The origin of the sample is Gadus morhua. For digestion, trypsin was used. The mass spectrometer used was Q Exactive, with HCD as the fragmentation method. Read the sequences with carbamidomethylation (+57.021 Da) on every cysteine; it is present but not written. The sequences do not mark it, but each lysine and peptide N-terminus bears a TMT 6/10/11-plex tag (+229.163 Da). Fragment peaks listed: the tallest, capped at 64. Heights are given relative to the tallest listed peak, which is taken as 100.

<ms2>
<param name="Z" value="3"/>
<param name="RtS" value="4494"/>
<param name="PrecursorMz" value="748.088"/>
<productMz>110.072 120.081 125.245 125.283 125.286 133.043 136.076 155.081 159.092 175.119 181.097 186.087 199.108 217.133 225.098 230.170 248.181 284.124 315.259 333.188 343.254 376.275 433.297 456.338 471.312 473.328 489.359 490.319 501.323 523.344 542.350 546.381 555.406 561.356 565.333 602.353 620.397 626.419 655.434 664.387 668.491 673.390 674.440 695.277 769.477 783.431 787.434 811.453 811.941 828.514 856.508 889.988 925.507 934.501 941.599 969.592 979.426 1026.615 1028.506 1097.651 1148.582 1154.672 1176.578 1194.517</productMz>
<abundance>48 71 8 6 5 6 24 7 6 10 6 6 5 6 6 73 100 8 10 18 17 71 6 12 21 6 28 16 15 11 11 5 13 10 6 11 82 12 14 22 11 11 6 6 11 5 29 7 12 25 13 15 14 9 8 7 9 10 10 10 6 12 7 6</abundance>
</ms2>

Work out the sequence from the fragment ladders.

The precursor ion (m/z 748.088, charge 3+) has a neutral mass of 2241.242 Da.

Reading from the C-terminal end, the y series starts at water plus a proton (19.018):
y1 376.275: +357.257 = K(+229.16)
y2 523.344: +147.069 = F
y3 620.397: +97.053 = P
End of the y ladder to MH+: 1621.85 = residues left unassigned

Beginning at a proton (1.007), read the b ions from the N-terminus:
b1 343.254: +342.247 = L/I with the terminal +229.16
b2 471.312: +128.058 = Q
b3 542.350: +71.038 = A
b4 655.434: +113.084 = L/I
b5 769.477: +114.043 = N
b6 856.508: +87.031 = S
b7 969.592: +113.084 = L/I
b8 1026.615: +57.023 = G
b9 1097.651: +71.036 = A
b10 1154.672: +57.021 = G

Given the precursor mass, the b ion at 1154.672 and the y ion at 620.397 break bonds that are 468.19 apart: residues left unassigned

So far the sequence reads LQALNSLGAG<468.19>PFK, with masses in place of the unread parts. I and L are not distinguished.

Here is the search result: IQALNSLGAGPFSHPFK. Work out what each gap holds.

468.19 = PFSH (calculated 468.212)
Peptide mass: 2241.268 Da (calculated).

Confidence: fairly confident, 90%
Annotation: 620.397 y3, 230.170 tag ion, 120.081 F immonium, 376.275 y1, 110.072 H immonium, 828.514 a6, 471.312 b2, 343.254 b1, 655.434 b4, 856.508 b6, 811.941 b14(2+), 1154.672 b10, 523.344 y2, 542.350 b3, 769.477 b5, 1097.651 b9, 1026.615 b8, 315.259 a1, 941.599 a7, 155.081 internal-GP, 969.592 b7, 186.087 internal-GAG, 225.098 internal-SH